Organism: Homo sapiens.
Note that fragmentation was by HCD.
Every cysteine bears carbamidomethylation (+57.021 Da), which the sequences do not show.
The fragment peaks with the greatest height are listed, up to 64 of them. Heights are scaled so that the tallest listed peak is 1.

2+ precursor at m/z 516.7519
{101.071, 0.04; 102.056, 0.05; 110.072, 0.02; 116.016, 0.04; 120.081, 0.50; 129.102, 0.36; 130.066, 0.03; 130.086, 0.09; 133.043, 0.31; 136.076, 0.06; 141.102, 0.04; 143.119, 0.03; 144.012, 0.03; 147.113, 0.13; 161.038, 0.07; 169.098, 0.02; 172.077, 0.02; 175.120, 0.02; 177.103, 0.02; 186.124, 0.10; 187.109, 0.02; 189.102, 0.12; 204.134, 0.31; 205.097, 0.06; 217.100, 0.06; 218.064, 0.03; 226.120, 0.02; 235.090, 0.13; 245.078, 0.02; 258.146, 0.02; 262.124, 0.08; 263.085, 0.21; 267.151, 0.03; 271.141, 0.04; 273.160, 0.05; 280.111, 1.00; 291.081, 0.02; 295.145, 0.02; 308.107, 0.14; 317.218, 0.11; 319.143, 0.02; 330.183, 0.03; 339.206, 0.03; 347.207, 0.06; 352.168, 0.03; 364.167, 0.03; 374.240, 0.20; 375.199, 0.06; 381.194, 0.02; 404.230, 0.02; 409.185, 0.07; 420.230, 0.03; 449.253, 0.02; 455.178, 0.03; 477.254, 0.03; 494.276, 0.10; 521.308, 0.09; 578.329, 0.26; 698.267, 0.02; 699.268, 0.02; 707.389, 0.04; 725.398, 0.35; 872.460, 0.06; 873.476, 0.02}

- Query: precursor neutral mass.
  Take the m/z, subtract 1.00728, multiply what remains by 2, and you get 1031.489 Da.

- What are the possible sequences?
  CFFGFGLGK
Confidence: confident, 99%

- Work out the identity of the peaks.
  - F immonium, 120.081
- y(1)-H2O, 129.102
- y(1)-NH3, 130.086
- a(1), 133.043
- y(1), 147.113
- int. FG-CO, 177.103
- y(2)-H2O, 186.124
- y(2)-NH3, 187.109
- y(2), 204.134
- int. FG, 205.097
- int. FF-CO, 267.151
- a(2), 280.111
- int. FF, 295.145
- b(2), 308.107
- y(3), 317.218
- int. FFG, 352.168
- y(4), 374.240
- int. FGFG, 409.185
- b(3), 455.178
- y(5), 521.308
- y(6), 578.329
- y(7), 725.398
- y(8), 872.460

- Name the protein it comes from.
  Mitochondrial carnitine/acylcarnitine carrier protein (SLC25A20, O43772), residues 89 to 97.

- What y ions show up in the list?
  y1, y2, y3, y4, y5, y6, y7 and y8.

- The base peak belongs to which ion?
  m/z 280.111 = a(2); the first 2 residues (CF), charge 1+, minus CO.